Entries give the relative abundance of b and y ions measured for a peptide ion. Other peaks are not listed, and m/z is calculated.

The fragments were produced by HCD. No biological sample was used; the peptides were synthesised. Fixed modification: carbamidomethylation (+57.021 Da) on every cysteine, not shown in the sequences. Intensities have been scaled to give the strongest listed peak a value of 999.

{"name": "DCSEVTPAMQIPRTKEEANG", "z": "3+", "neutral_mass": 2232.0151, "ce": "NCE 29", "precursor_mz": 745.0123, "peakList": [[771.391, 999, "y14^2"], [821.914, 625, "y15^2"], [276.065, 353, "b2"], [1001.501, 340, "y9"], [871.449, 225, "y16^2"], [722.864, 165, "y13^2"], [979.486, 143, "y18^2"], [492.139, 121, "b4"], [363.097, 90, "b3"], [935.970, 85, "y17^2"], [501.254, 59, "y9^2"], [190.082, 54, "y2"]]}

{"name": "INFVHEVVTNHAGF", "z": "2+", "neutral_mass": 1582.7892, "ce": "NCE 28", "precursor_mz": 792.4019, "peakList": [[645.833, 999, "b11^2"], [681.352, 962, "b12^2"], [228.134, 733, "b2"], [375.203, 689, "b3"], [1110.533, 669, "y10"], [709.862, 467, "b13^2"], [973.474, 425, "y9"], [678.838, 371, "y12^2"], [938.509, 336, "b8"], [166.086, 334, "y1"], [555.770, 326, "y10^2"], [839.441, 298, "b7"], [431.204, 288, "y4"], [740.373, 264, "b6"], [611.330, 212, "b5"], [1153.600, 210, "b10"], [745.363, 207, "y7"], [1209.601, 188, "y11"], [474.271, 164, "b4"]]}

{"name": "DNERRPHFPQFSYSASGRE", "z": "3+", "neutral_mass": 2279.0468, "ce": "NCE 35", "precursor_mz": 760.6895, "peakList": [[856.380, 999, "y8"], [148.060, 847, "y1"], [1228.559, 842, "y11"], [606.284, 836, "y6"], [1003.448, 811, "y9"], [769.348, 520, "y7"], [519.252, 420, "y5"], [639.310, 380, "b10^2"], [230.077, 366, "b2"], [526.755, 337, "b8^2"], [1131.506, 317, "y10"], [756.361, 293, "b12^2"], [614.783, 285, "y11^2"], [837.892, 269, "b13^2"], [883.424, 253, "y15^2"], [988.954, 246, "b17^2"], [712.845, 235, "b11^2"], [688.318, 209, "y12^2"], [881.408, 199, "b14^2"], [515.221, 171, "b4"], [453.220, 167, "b7^2"], [448.215, 145, "y4"]]}

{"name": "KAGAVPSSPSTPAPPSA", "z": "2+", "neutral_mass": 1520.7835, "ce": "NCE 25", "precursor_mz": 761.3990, "peakList": [[371.193, 999, "y4"], [1151.605, 359, "b13"], [427.266, 171, "b5"], [539.282, 96, "y6"], [983.516, 83, "b11"], [1095.532, 83, "y12"], [698.383, 55, "b8"], [624.833, 49, "b14^2"], [274.140, 45, "y3"], [824.415, 37, "y9"], [716.875, 17, "b16^2"], [576.306, 17, "b13^2"], [673.359, 15, "b15^2"], [524.319, 13, "b6"], [611.351, 12, "b7"], [442.230, 10, "y5"], [328.198, 10, "b4"], [640.330, 9, "y7"], [882.468, 8, "b10"], [911.447, 5, "y10"], [177.087, 5, "y2"], [1080.568, 5, "b12"], [540.788, 5, "b12^2"], [492.261, 5, "b11^2"], [1248.658, 4, "b14"], [200.139, 3, "b2"], [1194.600, 3, "y13"], [257.161, 2, "b3"], [795.436, 2, "b9"], [998.479, 2, "y11"], [727.362, 1, "y8"]]}

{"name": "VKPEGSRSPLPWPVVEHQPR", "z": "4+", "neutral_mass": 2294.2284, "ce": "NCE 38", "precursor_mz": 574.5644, "peakList": [[961.521, 999, "y8"], [765.400, 652, "y6"], [481.264, 531, "y8^2"], [537.289, 477, "y4"], [666.332, 379, "y5"], [256.147, 275, "b5^2"], [864.469, 263, "y7"], [175.119, 246, "y1"], [272.172, 226, "y2"], [383.204, 182, "y6^2"], [383.205, 182, "y9^3"], [228.171, 175, "b2"], [400.230, 156, "y3"], [269.148, 120, "y4^2"], [921.492, 103, "y16^2"], [574.304, 90, "y9^2"], [1147.601, 82, "y9"], [574.825, 74, "b11^2"], [526.298, 74, "b10^2"], [1244.653, 52, "y10"], [432.738, 50, "y7^2"], [333.670, 39, "y5^2"], [986.013, 35, "y17^2"], [667.864, 34, "b12^2"], [1051.589, 29, "b10"], [622.830, 28, "y10^2"], [690.029, 26, "y18^3"], [938.505, 19, "b9"], [754.421, 18, "b7"], [716.391, 16, "b13^2"], [454.266, 15, "b4"]]}

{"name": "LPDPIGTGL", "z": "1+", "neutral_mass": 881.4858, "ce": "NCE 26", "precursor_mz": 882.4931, "peakList": [[557.329, 999, "y6"], [536.308, 529, "b5"], [694.377, 324, "b7"], [769.409, 302, "y8"], [593.329, 236, "b6"], [751.398, 170, "b8"], [672.356, 167, "y7"], [423.224, 159, "b4"], [326.171, 123, "b3"], [211.144, 72, "b2"], [347.193, 29, "y4"], [460.277, 19, "y5"], [189.123, 15, "y2"]]}

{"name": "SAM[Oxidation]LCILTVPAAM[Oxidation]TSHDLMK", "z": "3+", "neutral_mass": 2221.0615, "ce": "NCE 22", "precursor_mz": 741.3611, "peakList": [[902.444, 999, "y16^2"], [765.886, 836, "y14^2"], [822.428, 702, "y15^2"], [958.986, 678, "y17^2"], [709.344, 441, "y13^2"], [609.286, 310, "y11^2"], [306.112, 299, "b3"], [1217.565, 235, "y11"], [692.311, 188, "b6"], [419.196, 185, "b4"], [579.227, 167, "b5"], [1032.503, 150, "y18^2"], [658.820, 143, "y12^2"], [805.395, 69, "b7"], [906.442, 31, "b8"], [159.076, 20, "b2"], [147.113, 19, "y1"]]}

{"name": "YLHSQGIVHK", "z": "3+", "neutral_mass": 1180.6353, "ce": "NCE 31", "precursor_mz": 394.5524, "peakList": [[284.172, 999, "y2"], [453.251, 894, "y8^2"], [383.240, 773, "y3"], [147.113, 758, "y1"], [553.346, 497, "y5"], [768.436, 445, "y7"], [414.214, 435, "b3"], [686.326, 351, "b6"], [509.793, 328, "y9^2"]]}

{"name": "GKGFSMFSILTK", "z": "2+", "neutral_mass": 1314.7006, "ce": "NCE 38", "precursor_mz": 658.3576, "peakList": [[186.124, 999, "b2"], [248.160, 984, "y2"], [361.245, 741, "y3"], [147.113, 659, "y1"], [1130.591, 430, "y10"], [926.502, 390, "y8"], [561.361, 384, "y5"], [708.429, 289, "y6"], [474.329, 245, "y4"], [243.145, 218, "b3"], [839.470, 179, "y7"], [842.387, 146, "b8"], [955.471, 127, "b9"], [390.214, 111, "b4"], [1073.570, 110, "y9"], [755.354, 93, "b7"], [608.286, 89, "b6"], [629.847, 70, "y11^2"], [477.246, 57, "b5"], [1068.555, 42, "b10"], [421.697, 17, "b8^2"]]}

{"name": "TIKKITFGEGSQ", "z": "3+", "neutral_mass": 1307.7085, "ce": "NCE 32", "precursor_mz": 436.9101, "peakList": [[147.076, 999, "y1"], [215.139, 377, "b2"], [471.329, 139, "b4"], [234.108, 121, "y2"], [538.311, 116, "b10^2"], [584.413, 101, "b5"], [685.461, 77, "b6"], [343.234, 72, "b3"], [445.279, 66, "b8^2"], [581.827, 66, "b11^2"], [509.800, 52, "b9^2"], [889.551, 36, "b8"]]}

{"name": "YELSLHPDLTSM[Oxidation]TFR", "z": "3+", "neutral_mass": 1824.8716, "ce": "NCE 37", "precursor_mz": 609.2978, "peakList": [[1083.514, 999, "y9"], [293.113, 843, "b2"], [175.119, 247, "y1"], [871.434, 202, "y7"], [570.270, 196, "y4"], [610.790, 169, "y10^2"], [758.350, 160, "y6"], [986.461, 150, "y8"], [657.302, 139, "y5"], [322.187, 115, "y2"], [542.261, 87, "y9^2"], [406.197, 80, "b3"], [767.390, 61, "y13^2"], [710.848, 47, "y12^2"], [831.911, 37, "y14^2"], [1220.573, 36, "y10"], [478.230, 33, "b8^2"], [493.229, 29, "b4"], [743.372, 25, "b6"]]}

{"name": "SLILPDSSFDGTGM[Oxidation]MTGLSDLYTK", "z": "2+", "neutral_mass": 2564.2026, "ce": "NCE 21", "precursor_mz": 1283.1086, "peakList": [[1069.966, 999, "y20^2"], [1126.509, 456, "y21^2"], [314.207, 378, "b3"], [427.292, 229, "b4"], [1490.687, 90, "y14"], [1183.051, 86, "y22^2"], [726.367, 84, "y6"], [1332.617, 80, "y12"], [1075.531, 74, "b10"], [248.160, 69, "y2"], [1605.714, 64, "y15"], [411.224, 64, "y3"], [896.472, 50, "y8"], [201.123, 48, "b2"], [997.520, 46, "y9"], [813.435, 42, "b8"], [960.504, 41, "b9"], [1233.600, 41, "b12"], [1839.814, 40, "y17"], [1839.850, 40, "b18"], [639.335, 37, "y5"], [1275.596, 31, "y11"], [1568.697, 29, "b15"], [524.308, 28, "y4"], [1752.782, 27, "y16"], [839.451, 18, "y7"], [147.113, 16, "y1"], [1433.665, 16, "y13"], [1128.561, 15, "y10"]]}

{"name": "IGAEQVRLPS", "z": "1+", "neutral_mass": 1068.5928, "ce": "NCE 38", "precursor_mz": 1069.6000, "peakList": [[754.421, 999, "b7"], [371.193, 453, "b4"], [242.150, 427, "b3"], [499.251, 404, "b5"], [203.103, 306, "y2"], [171.113, 300, "b2"], [699.415, 290, "y6"], [598.320, 238, "b6"], [472.288, 198, "y4"], [867.505, 118, "b8"], [571.356, 114, "y5"], [316.187, 63, "y3"], [964.557, 43, "b9"], [828.457, 38, "y7"], [899.495, 34, "y8"], [956.516, 30, "y9"]]}

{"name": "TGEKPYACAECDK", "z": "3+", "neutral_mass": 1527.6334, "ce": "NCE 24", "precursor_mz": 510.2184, "peakList": [[714.300, 999, "y12^2"], [622.250, 956, "y5"], [685.789, 557, "y11^2"], [782.281, 527, "y6"], [391.644, 460, "y6^2"], [551.213, 444, "y4"], [747.367, 437, "b7"], [454.203, 372, "b8^2"], [374.187, 320, "b7^2"], [159.076, 302, "b2"], [621.268, 242, "y10^2"], [422.170, 178, "y3"], [676.330, 175, "b6"], [427.163, 162, "y7^2"], [489.721, 138, "b9^2"], [557.221, 131, "y9^2"], [311.629, 127, "y5^2"], [147.113, 106, "y1"], [554.242, 103, "b10^2"], [338.669, 97, "b6^2"], [288.119, 82, "b3"], [1113.434, 59, "y9"], [416.214, 55, "b4"]]}